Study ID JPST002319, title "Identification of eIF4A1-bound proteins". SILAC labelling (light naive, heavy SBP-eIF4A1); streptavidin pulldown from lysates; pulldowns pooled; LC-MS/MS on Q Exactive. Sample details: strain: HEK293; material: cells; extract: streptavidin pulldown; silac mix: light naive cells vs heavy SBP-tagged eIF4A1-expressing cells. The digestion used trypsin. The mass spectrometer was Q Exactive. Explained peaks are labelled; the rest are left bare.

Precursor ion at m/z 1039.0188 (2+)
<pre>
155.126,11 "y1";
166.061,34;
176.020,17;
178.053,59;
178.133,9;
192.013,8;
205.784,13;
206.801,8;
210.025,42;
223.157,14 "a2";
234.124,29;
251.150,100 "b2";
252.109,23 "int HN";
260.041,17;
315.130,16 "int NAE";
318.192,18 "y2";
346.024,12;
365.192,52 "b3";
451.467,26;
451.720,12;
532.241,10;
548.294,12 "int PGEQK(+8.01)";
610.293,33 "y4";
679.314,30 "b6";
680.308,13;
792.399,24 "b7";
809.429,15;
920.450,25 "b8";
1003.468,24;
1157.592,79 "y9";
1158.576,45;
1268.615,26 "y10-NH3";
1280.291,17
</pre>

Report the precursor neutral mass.
Result 2076.023 Da; calc: (m/z − 1.00728) × 2.

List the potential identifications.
{"IHNAENIQPGEQK(+8.01)YEYK(+8.01)": 0.99}

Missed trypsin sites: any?
Count: 0.

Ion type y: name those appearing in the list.
y1, y2, y4 and y9.